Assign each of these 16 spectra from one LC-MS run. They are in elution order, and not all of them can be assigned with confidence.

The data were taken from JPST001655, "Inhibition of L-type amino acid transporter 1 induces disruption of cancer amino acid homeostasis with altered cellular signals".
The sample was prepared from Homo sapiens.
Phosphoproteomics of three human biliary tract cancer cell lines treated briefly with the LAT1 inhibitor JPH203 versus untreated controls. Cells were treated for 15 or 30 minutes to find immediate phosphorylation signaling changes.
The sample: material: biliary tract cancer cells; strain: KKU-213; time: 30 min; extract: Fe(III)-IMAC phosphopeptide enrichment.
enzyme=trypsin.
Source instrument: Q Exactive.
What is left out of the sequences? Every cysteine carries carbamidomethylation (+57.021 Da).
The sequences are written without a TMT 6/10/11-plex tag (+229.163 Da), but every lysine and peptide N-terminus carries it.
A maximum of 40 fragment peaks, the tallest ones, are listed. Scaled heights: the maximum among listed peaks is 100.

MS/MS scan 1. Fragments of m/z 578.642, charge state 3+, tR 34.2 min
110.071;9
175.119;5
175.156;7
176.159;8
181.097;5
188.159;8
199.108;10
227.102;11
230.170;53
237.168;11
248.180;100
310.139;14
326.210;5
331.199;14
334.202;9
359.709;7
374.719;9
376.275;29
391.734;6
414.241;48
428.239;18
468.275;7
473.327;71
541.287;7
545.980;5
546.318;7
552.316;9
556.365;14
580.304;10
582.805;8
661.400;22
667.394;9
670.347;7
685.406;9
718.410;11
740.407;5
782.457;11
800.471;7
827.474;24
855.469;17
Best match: no confident match

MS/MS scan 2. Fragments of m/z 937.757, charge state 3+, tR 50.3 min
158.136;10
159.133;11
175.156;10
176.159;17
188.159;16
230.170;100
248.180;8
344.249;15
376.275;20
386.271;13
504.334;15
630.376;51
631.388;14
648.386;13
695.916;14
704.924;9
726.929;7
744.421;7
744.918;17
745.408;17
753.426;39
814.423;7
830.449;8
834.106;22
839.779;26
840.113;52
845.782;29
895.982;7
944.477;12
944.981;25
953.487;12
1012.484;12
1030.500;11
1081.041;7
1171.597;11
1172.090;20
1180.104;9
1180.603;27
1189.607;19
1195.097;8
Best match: RQINYKEDS[Phospho]ES[Phospho]DGS[Phospho]QK (prob. 95%)
Fragment ions:
158.136;10 (?)
159.133;11 (?)
175.156;10 (?)
176.159;17 (?)
188.159;16 (?)
230.170;100 (cleaved tag)
248.180;8 (?)
344.249;15 (?)
376.275;20 (y1)
386.271;13 (b1)
504.334;15 (y2)
630.376;51 (y4-H3PO4)
631.388;14 (b6++)
648.386;13 (?)
695.916;14 (b7++)
704.924;9 (?)
726.929;7 (?)
744.421;7 (b8-H2O++)
744.918;17 (b8-NH3++)
745.408;17 (y5-H3PO4)
753.426;39 (b8++)
814.423;7 (?)
830.449;8 (?)
834.106;22 (?)
839.779;26 (?)
840.113;52 (?)
845.782;29 (?)
895.982;7 (?)
944.477;12 (?)
944.981;25 (?)
953.487;12 (?)
1012.484;12 (?)
1030.500;11 (?)
1081.041;7 (?)
1171.597;11 (?)
1172.090;20 (?)
1180.104;9 (?)
1180.603;27 (?)
1189.607;19 (?)
1195.097;8 (?)

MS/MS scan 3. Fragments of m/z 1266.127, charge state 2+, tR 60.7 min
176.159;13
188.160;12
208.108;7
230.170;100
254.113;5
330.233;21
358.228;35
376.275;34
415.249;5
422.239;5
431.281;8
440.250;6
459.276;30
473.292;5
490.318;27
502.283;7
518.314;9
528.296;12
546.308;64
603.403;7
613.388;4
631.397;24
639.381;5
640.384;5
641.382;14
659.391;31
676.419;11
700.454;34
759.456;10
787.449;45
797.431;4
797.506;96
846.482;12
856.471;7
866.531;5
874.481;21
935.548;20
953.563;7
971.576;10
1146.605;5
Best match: QTSIQSPSSYGNSS[Phospho]PPLNK selected as M+1 (prob. 70%); else QTSIQSPS[Phospho]SYGN[Deamidated]SSPPLNK (prob. 10%); else QTSIQSPS[Phospho]SYGNSSPPLNK selected as M+1 (prob. 5%); else QTSIQSPSSY[Phospho]GNSSPPLNK selected as M+1 (prob. 5%)
Fragment ions (first sequence):
176.159;13 (?)
188.160;12 (?)
208.108;7 (?)
230.170;100 (cleaved tag)
254.113;5 (?)
330.233;21 (a1)
358.228;35 (b1)
376.275;34 (y1)
415.249;5 (?)
422.239;5 (int(PPLN))
431.281;8 (a2)
440.250;6 (?)
459.276;30 (b2)
473.292;5 (y2-NH3)
490.318;27 (y2)
502.283;7 (?)
518.314;9 (a3)
528.296;12 (b3-H2O)
546.308;64 (b3)
603.403;7 (y3)
613.388;4 (?)
631.397;24 (a4)
639.381;5 (?)
640.384;5 (?)
641.382;14 (b4-H2O)
659.391;31 (b4)
676.419;11 (?)
700.454;34 (y4)
759.456;10 (a5)
787.449;45 (b5)
797.431;4 (?)
797.506;96 (y5)
846.482;12 (a6)
856.471;7 (b6-H2O)
866.531;5 (y6-H3PO4)
874.481;21 (b6)
935.548;20 (?)
953.563;7 (y7-H3PO4)
971.576;10 (?)
1146.605;5 (?)

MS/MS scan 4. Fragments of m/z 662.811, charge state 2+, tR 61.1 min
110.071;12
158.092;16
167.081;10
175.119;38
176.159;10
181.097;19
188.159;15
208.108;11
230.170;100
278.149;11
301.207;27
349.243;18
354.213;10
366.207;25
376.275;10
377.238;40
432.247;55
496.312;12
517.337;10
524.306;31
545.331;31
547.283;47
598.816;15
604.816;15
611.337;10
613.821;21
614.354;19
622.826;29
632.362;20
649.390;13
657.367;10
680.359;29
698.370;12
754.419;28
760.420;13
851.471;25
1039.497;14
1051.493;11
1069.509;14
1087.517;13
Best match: FFSS[Phospho]PSTSR (prob. 90%)
Fragment ions:
110.071;12 (?)
158.092;16 (y1-NH3)
167.081;10 (?)
175.119;38 (y1)
176.159;10 (?)
181.097;19 (?)
188.159;15 (?)
208.108;11 (?)
230.170;100 (cleaved tag)
278.149;11 (?)
301.207;27 (?)
349.243;18 (a1)
354.213;10 (?)
366.207;25 (?)
376.275;10 (?)
377.238;40 (b1)
432.247;55 (?)
496.312;12 (a2)
517.337;10 (?)
524.306;31 (b2)
545.331;31 (?)
547.283;47 (y5)
598.816;15 (?)
604.816;15 (?)
611.337;10 (b3)
613.821;21 (p-H3PO4++)
614.354;19 (?)
622.826;29 (?)
632.362;20 (?)
649.390;13 (?)
657.367;10 (?)
680.359;29 (b4-H3PO4)
698.370;12 (?)
754.419;28 (?)
760.420;13 (?)
851.471;25 (?)
1039.497;14 (?)
1051.493;11 (?)
1069.509;14 (?)
1087.517;13 (?)

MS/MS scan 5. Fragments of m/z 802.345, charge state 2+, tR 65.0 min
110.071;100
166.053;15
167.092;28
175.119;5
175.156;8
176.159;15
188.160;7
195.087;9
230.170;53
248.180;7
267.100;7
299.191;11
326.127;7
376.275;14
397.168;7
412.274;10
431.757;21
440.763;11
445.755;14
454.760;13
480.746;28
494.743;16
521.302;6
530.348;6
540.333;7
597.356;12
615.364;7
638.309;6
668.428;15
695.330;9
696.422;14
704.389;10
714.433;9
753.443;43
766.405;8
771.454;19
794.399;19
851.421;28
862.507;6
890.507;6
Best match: S[Phospho]IQGVGHMMSTM[Oxidation] (prob. 99%)
Fragment ions:
110.071;100 (immonium H)
166.053;15 (y1)
167.092;28 (int(GH-CO))
175.119;5 (?)
175.156;8 (?)
176.159;15 (?)
188.160;7 (?)
195.087;9 (int(GH))
230.170;53 (cleaved tag)
248.180;7 (?)
267.100;7 (y2)
299.191;11 (?)
326.127;7 (int(GHM))
376.275;14 (?)
397.168;7 (b1)
412.274;10 (b2-H3PO4)
431.757;21 (?)
440.763;11 (?)
445.755;14 (b7-H3PO4++)
454.760;13 (?)
480.746;28 (?)
494.743;16 (b7++)
521.302;6 (?)
530.348;6 (?)
540.333;7 (b3-H3PO4)
597.356;12 (b4-H3PO4)
615.364;7 (?)
638.309;6 (b3)
668.428;15 (?)
695.330;9 (b4)
696.422;14 (b5-H3PO4)
704.389;10 (?)
714.433;9 (?)
753.443;43 (b6-H3PO4)
766.405;8 (a5)
771.454;19 (?)
794.399;19 (b5)
851.421;28 (b6)
862.507;6 (?)
890.507;6 (b7-H3PO4)

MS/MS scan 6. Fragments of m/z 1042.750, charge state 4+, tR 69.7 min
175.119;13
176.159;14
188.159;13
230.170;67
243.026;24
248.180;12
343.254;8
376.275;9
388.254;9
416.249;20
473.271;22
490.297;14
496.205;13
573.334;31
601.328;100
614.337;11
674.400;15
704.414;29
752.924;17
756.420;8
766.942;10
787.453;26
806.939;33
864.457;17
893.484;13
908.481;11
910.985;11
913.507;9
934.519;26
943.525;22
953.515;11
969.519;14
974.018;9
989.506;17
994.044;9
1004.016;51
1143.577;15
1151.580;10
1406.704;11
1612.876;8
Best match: WGQPPS[Phospho]PTPVPRPPDADPNT[Phospho]PS[Phospho]PKPLEGRPER (prob. 65%); else WGQPPSPT[Phospho]PVPRPPDADPNT[Phospho]PS[Phospho]PKPLEGRPER (prob. 10%); else WGQPPS[Phospho]PT[Phospho]PVPRPPDADPNTPS[Phospho]PKPLEGRPER (prob. 5%)
Fragment ions (first sequence):
175.119;13 (y1)
176.159;14 (?)
188.159;13 (?)
230.170;67 (cleaved tag)
243.026;24 (?)
248.180;12 (?)
343.254;8 (?)
376.275;9 (?)
388.254;9 (a1)
416.249;20 (b1)
473.271;22 (b2)
490.297;14 (?)
496.205;13 (int(PPDAD))
573.334;31 (a3)
601.328;100 (b3)
614.337;11 (y5)
674.400;15 (?)
704.414;29 (y10++)
752.924;17 (?)
756.420;8 (b12-H3PO4++)
766.942;10 (?)
787.453;26 (y12-H3PO4++)
806.939;33 (?)
864.457;17 (b6-H3PO4)
893.484;13 (?)
908.481;11 (?)
910.985;11 (b15-H3PO4++)
913.507;9 (?)
934.519;26 (?)
943.525;22 (?)
953.515;11 (y8)
969.519;14 (?)
974.018;9 (?)
989.506;17 (?)
994.044;9 (?)
1004.016;51 (b17-H3PO4++)
1143.577;15 (?)
1151.580;10 (?)
1406.704;11 (?)
1612.876;8 (?)

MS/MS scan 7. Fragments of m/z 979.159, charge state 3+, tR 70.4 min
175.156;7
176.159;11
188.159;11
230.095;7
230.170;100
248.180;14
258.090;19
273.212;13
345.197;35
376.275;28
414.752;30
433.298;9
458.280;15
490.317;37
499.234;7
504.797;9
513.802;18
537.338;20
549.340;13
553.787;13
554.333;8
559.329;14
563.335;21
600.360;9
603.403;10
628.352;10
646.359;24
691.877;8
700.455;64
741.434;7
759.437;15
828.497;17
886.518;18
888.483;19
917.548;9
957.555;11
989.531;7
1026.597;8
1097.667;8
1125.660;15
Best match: DLTSLETTSEMEAGS[Phospho]PENKK selected as M+1 (prob. 95%)
Fragment ions:
175.156;7 (?)
176.159;11 (?)
188.159;11 (?)
230.095;7 (?)
230.170;100 (cleaved tag)
248.180;14 (?)
258.090;19 (?)
273.212;13 (?)
345.197;35 (b1)
376.275;28 (y1)
414.752;30 (?)
433.298;9 (?)
458.280;15 (b2)
490.317;37 (?)
499.234;7 (?)
504.797;9 (?)
513.802;18 (?)
537.338;20 (y5++)
549.340;13 (?)
553.787;13 (?)
554.333;8 (?)
559.329;14 (b3)
563.335;21 (?)
600.360;9 (y7-H3PO4++)
603.403;10 (?)
628.352;10 (b4-H2O)
646.359;24 (b4)
691.877;8 (?)
700.455;64 (?)
741.434;7 (b5-H2O)
759.437;15 (b5)
828.497;17 (?)
886.518;18 (?)
888.483;19 (b6)
917.548;9 (?)
957.555;11 (?)
989.531;7 (b7)
1026.597;8 (?)
1097.667;8 (?)
1125.660;15 (?)

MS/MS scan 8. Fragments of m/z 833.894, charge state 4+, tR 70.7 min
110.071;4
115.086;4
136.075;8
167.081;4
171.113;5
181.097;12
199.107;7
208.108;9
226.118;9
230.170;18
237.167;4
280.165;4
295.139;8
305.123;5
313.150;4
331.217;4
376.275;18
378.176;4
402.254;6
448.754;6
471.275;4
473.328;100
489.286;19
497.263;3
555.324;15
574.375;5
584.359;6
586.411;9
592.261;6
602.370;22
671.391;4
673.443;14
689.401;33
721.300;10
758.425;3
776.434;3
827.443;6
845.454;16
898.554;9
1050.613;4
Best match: HHCAADTPASWMHARHGSSRCTDPK selected as M+1 (prob. 60%)
Fragment ions:
110.071;4 (immonium H)
115.086;4 (?)
136.075;8 (?)
167.081;4 (?)
171.113;5 (?)
181.097;12 (?)
199.107;7 (?)
208.108;9 (?)
226.118;9 (?)
230.170;18 (cleaved tag)
237.167;4 (y2++)
280.165;4 (?)
295.139;8 (?)
305.123;5 (?)
313.150;4 (?)
331.217;4 (?)
376.275;18 (y1)
378.176;4 (?)
402.254;6 (?)
448.754;6 (?)
471.275;4 (?)
473.328;100 (y2)
489.286;19 (?)
497.263;3 (?)
555.324;15 (?)
574.375;5 (?)
584.359;6 (?)
586.411;9 (?)
592.261;6 (?)
602.370;22 (?)
671.391;4 (y4-H2O)
673.443;14 (?)
689.401;33 (y4)
721.300;10 (?)
758.425;3 (?)
776.434;3 (?)
827.443;6 (?)
845.454;16 (?)
898.554;9 (?)
1050.613;4 (?)

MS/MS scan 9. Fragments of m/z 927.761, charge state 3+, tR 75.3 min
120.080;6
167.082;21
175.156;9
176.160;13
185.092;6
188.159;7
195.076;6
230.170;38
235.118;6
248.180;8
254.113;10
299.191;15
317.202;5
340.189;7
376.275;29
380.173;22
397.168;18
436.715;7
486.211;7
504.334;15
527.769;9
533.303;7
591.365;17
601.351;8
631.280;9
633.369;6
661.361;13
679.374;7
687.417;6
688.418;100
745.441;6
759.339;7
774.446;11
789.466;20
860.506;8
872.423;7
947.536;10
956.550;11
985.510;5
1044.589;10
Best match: S[Phospho]PHQLLS[Phospho]PSSFS[Phospho]PSATPSQK (prob. 60%); else S[Phospho]PHQLLS[Phospho]PSS[Phospho]FSPSATPSQK (prob. 20%); else S[Phospho]PHQLLS[Phospho]PS[Phospho]SFSPSATPSQK (prob. 15%)
Fragment ions (first sequence):
120.080;6 (immonium F)
167.082;21 (int(PS-H2O))
175.156;9 (?)
176.160;13 (?)
185.092;6 (int(PS))
188.159;7 (?)
195.076;6 (?)
230.170;38 (cleaved tag)
235.118;6 (int(PH))
248.180;8 (?)
254.113;10 (?)
299.191;15 (?)
317.202;5 (?)
340.189;7 (?)
376.275;29 (y1)
380.173;22 (b4++)
397.168;18 (b1)
436.715;7 (b5++)
486.211;7 (?)
504.334;15 (y2)
527.769;9 (b7-H3PO4++)
533.303;7 (b3-H3PO4)
591.365;17 (y3)
601.351;8 (?)
631.280;9 (b3)
633.369;6 (?)
661.361;13 (b4-H3PO4)
679.374;7 (?)
687.417;6 (?)
688.418;100 (y4)
745.441;6 (?)
759.339;7 (b4)
774.446;11 (b5-H3PO4)
789.466;20 (y5)
860.506;8 (y6)
872.423;7 (b5)
947.536;10 (y7)
956.550;11 (?)
985.510;5 (b6)
1044.589;10 (y8)

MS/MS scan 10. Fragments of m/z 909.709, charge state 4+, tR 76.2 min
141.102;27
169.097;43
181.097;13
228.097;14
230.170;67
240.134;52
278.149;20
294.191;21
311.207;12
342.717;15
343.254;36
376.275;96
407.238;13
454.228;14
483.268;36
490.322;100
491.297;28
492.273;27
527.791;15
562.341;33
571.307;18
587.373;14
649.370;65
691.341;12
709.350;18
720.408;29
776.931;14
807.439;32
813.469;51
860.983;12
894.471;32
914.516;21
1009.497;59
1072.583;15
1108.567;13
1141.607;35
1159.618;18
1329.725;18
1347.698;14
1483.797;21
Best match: IFPPETSASVAAT[Phospho]PPPSTASAPAAVNSSASADK (prob. 65%); else IFPPETSASVAATPPPSTAS[Phospho]APAAVNSSASADK (prob. 10%); else IFPPETSASVAATPPPS[Phospho]TASAPAAVNSSASADK (prob. 10%); else IFPPETSASVAATPPPST[Phospho]ASAPAAVNSSASADK (prob. 5%)
Fragment ions (first sequence):
141.102;27 (int(AP-CO))
169.097;43 (int(AP))
181.097;13 (?)
228.097;14 (?)
230.170;67 (cleaved tag)
240.134;52 (int(APA))
278.149;20 (?)
294.191;21 (?)
311.207;12 (?)
342.717;15 (?)
343.254;36 (b1)
376.275;96 (y1)
407.238;13 (?)
454.228;14 (int(PPSTA))
483.268;36 (?)
490.322;100 (b2)
491.297;28 (y2)
492.273;27 (?)
527.791;15 (?)
562.341;33 (y3)
571.307;18 (?)
587.373;14 (b3)
649.370;65 (y4)
691.341;12 (?)
709.350;18 (?)
720.408;29 (y5)
776.931;14 (?)
807.439;32 (y6)
813.469;51 (b5)
860.983;12 (?)
894.471;32 (y7)
914.516;21 (b6)
1009.497;59 (?)
1072.583;15 (b8)
1108.567;13 (?)
1141.607;35 (b9-H2O)
1159.618;18 (b9)
1329.725;18 (b11)
1347.698;14 (?)
1483.797;21 (b13-H3PO4)

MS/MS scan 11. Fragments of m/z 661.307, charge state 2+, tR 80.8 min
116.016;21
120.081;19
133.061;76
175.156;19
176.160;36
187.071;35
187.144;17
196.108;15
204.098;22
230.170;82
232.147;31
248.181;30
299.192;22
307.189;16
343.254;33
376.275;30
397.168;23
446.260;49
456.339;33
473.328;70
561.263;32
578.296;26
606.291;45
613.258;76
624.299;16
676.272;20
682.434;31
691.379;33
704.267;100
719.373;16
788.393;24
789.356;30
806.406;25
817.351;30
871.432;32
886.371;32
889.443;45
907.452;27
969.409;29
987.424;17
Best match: S[Phospho]FCISTLAN (prob. 99%)
Fragment ions:
116.016;21 (?)
120.081;19 (immonium F)
133.061;76 (y1)
175.156;19 (?)
176.160;36 (?)
187.071;35 (y2-NH3)
187.144;17 (?)
196.108;15 (?)
204.098;22 (y2)
230.170;82 (cleaved tag)
232.147;31 (?)
248.181;30 (?)
299.192;22 (?)
307.189;16 (?)
343.254;33 (?)
376.275;30 (?)
397.168;23 (b1)
446.260;49 (b2-H3PO4)
456.339;33 (?)
473.328;70 (?)
561.263;32 (?)
578.296;26 (?)
606.291;45 (b3-H3PO4)
613.258;76 (?)
624.299;16 (?)
676.272;20 (a3)
682.434;31 (?)
691.379;33 (?)
704.267;100 (b3)
719.373;16 (b4-H3PO4)
788.393;24 (?)
789.356;30 (a4)
806.406;25 (b5-H3PO4)
817.351;30 (b4)
871.432;32 (?)
886.371;32 (b5-H2O)
889.443;45 (?)
907.452;27 (b6-H3PO4)
969.409;29 (?)
987.424;17 (b6-H2O)

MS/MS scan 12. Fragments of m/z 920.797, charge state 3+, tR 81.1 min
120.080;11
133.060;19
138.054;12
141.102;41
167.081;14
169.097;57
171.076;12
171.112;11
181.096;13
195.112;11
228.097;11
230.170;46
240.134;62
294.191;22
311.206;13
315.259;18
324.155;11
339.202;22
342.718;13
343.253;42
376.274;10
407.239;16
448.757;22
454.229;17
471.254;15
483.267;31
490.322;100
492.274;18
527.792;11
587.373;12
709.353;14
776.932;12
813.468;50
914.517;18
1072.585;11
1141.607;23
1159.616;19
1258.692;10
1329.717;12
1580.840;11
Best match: IFPPETSASVAAT[Phospho]PPPSTASAPAAVN (prob. 45%); else IFPPETSASVAATPPPSTAS[Phospho]APAAVN (prob. 20%); else IFPPETSASVAATPPPS[Phospho]TASAPAAVN (prob. 15%); else IFPPETSASVAATPPPST[Phospho]ASAPAAVN (prob. 10%)
Fragment ions (first sequence):
120.080;11 (immonium F)
133.060;19 (y1)
138.054;12 (?)
141.102;41 (int(AP-CO))
167.081;14 (?)
169.097;57 (int(AP))
171.076;12 (?)
171.112;11 (int(VA))
181.096;13 (?)
195.112;11 (int(PP))
228.097;11 (?)
230.170;46 (cleaved tag)
240.134;62 (int(APA))
294.191;22 (?)
311.206;13 (?)
315.259;18 (a1)
324.155;11 (int(PPE))
339.202;22 (int(PAAV))
342.718;13 (?)
343.253;42 (b1)
376.274;10 (?)
407.239;16 (?)
448.757;22 (?)
454.229;17 (y5-NH3)
471.254;15 (y5)
483.267;31 (?)
490.322;100 (b2)
492.274;18 (?)
527.792;11 (?)
587.373;12 (b3)
709.353;14 (?)
776.932;12 (?)
813.468;50 (b5)
914.517;18 (b6)
1072.585;11 (b8)
1141.607;23 (b9-H2O)
1159.616;19 (b9)
1258.692;10 (b10)
1329.717;12 (b11)
1580.840;11 (b14-H3PO4)

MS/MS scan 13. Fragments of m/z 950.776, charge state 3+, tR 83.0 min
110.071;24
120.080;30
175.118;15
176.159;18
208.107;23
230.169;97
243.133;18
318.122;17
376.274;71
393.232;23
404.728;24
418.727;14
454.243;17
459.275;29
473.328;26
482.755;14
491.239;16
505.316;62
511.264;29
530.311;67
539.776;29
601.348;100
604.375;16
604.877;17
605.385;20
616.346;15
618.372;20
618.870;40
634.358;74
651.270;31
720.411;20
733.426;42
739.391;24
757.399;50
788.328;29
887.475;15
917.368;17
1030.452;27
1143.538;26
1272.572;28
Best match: ASAAASS[Phospho]PAGGGAEALELLEHCGVCR (prob. 70%); else ASAAAS[Phospho]SPAGGGAEALELLEHCGVCR (prob. 15%)
Fragment ions (first sequence):
110.071;24 (immonium H)
120.080;30 (?)
175.118;15 (y1)
176.159;18 (?)
208.107;23 (?)
230.169;97 (cleaved tag)
243.133;18 (?)
318.122;17 (y2-NH3)
376.274;71 (?)
393.232;23 (?)
404.728;24 (?)
418.727;14 (?)
454.243;17 (?)
459.275;29 (b3)
473.328;26 (?)
482.755;14 (?)
491.239;16 (y4)
505.316;62 (?)
511.264;29 (?)
530.311;67 (b4)
539.776;29 (?)
601.348;100 (b5)
604.375;16 (?)
604.877;17 (?)
605.385;20 (?)
616.346;15 (?)
618.372;20 (?)
618.870;40 (?)
634.358;74 (?)
651.270;31 (y5)
720.411;20 (?)
733.426;42 (?)
739.391;24 (?)
757.399;50 (b7-H3PO4)
788.328;29 (y6)
887.475;15 (?)
917.368;17 (y7)
1030.452;27 (y8)
1143.538;26 (y9)
1272.572;28 (y10)

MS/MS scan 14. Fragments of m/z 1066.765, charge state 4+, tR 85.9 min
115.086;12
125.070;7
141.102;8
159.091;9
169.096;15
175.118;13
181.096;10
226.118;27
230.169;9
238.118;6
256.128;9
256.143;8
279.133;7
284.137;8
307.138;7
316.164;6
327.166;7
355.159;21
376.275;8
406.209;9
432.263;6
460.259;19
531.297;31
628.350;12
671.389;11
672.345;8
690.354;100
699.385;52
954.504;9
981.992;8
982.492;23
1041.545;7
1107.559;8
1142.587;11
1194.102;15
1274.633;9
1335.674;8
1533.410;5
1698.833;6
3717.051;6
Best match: TEAPAPASSTPQEPWPGPTAPS[Phospho]PTSRPPWAVDPAFAER selected as M+1 (prob. 50%); else TEAPAPASSTPQEPWPGPTAPSPTS[Phospho]RPPWAVDPAFAER selected as M+1 (prob. 25%); else TEAPAPASSTPQEPWPGPTAPSPT[Phospho]SRPPWAVDPAFAER selected as M+1 (prob. 10%)
Fragment ions (first sequence):
115.086;12 (?)
125.070;7 (?)
141.102;8 (int(AP-CO))
159.091;9 (immonium W)
169.096;15 (int(AP))
175.118;13 (y1)
181.096;10 (?)
226.118;27 (int(PQ))
230.169;9 (cleaved tag)
238.118;6 (int(PAS-H2O))
256.128;9 (int(PAS))
256.143;8 (int(PW-CO))
279.133;7 (?)
284.137;8 (int(PW))
307.138;7 (?)
316.164;6 (int(PAF))
327.166;7 (int(TPQ))
355.159;21 (int(PQE))
376.275;8 (?)
406.209;9 (?)
432.263;6 (a2)
460.259;19 (b2)
531.297;31 (b3)
628.350;12 (b4)
671.389;11 (a5)
672.345;8 (y6-H2O)
690.354;100 (y6)
699.385;52 (b5)
954.504;9 (b8)
981.992;8 (y18-H3PO4++)
982.492;23 (y18-H3PO4++ M+1)
1041.545;7 (b9)
1107.559;8 (?)
1142.587;11 (b10)
1194.102;15 (?)
1274.633;9 (?)
1335.674;8 (?)
1533.410;5 (?)
1698.833;6 (?)
3717.051;6 (?)

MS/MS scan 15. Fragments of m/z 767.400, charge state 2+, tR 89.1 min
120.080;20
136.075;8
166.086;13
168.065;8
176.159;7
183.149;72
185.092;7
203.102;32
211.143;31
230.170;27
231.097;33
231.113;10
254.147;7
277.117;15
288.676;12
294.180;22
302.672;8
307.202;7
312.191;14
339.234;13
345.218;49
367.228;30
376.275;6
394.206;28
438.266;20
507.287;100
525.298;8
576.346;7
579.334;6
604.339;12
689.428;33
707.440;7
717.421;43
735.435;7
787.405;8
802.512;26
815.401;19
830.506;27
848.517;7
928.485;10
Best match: HAS[Phospho]PILPITEF (prob. 98%)
Fragment ions:
120.080;20 (immonium F)
136.075;8 (?)
166.086;13 (y1)
168.065;8 (?)
176.159;7 (?)
183.149;72 (?)
185.092;7 (?)
203.102;32 (?)
211.143;31 (?)
230.170;27 (cleaved tag)
231.097;33 (?)
231.113;10 (?)
254.147;7 (?)
277.117;15 (y2-H2O)
288.676;12 (?)
294.180;22 (int(PIT-H2O))
302.672;8 (?)
307.202;7 (?)
312.191;14 (int(PIT))
339.234;13 (a1)
345.218;49 (?)
367.228;30 (b1)
376.275;6 (?)
394.206;28 (?)
438.266;20 (b2)
507.287;100 (b3-H3PO4)
525.298;8 (?)
576.346;7 (?)
579.334;6 (?)
604.339;12 (b4-H3PO4)
689.428;33 (?)
707.440;7 (?)
717.421;43 (b5-H3PO4)
735.435;7 (?)
787.405;8 (a5)
802.512;26 (?)
815.401;19 (b5)
830.506;27 (b6-H3PO4)
848.517;7 (?)
928.485;10 (b6)

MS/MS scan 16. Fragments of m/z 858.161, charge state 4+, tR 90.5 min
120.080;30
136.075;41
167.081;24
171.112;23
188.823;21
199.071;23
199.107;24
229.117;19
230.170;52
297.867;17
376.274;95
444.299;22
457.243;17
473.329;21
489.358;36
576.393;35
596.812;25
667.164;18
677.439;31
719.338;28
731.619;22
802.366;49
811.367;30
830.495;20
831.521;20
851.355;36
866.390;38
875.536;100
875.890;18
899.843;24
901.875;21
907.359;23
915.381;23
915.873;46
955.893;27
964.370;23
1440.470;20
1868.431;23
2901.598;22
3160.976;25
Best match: TLFEDRDS[Phospho]DS[Phospho]QDEVVVESLPTTSIK selected as M+1 (prob. 85%)
Fragment ions:
120.080;30 (immonium F)
136.075;41 (?)
167.081;24 (?)
171.112;23 (?)
188.823;21 (?)
199.071;23 (?)
199.107;24 (?)
229.117;19 (?)
230.170;52 (cleaved tag)
297.867;17 (?)
376.274;95 (y1)
444.299;22 (b2)
457.243;17 (?)
473.329;21 (?)
489.358;36 (y2)
576.393;35 (y3)
596.812;25 (?)
667.164;18 (?)
677.439;31 (y4)
719.338;28 (?)
731.619;22 (?)
802.366;49 (?)
811.367;30 (?)
830.495;20 (?)
831.521;20 (?)
851.355;36 (?)
866.390;38 (?)
875.536;100 (y6)
875.890;18 (?)
899.843;24 (b12++)
901.875;21 (?)
907.359;23 (?)
915.381;23 (b13-H3PO4++)
915.873;46 (?)
955.893;27 (?)
964.370;23 (b13++)
1440.470;20 (?)
1868.431;23 (?)
2901.598;22 (?)
3160.976;25 (?)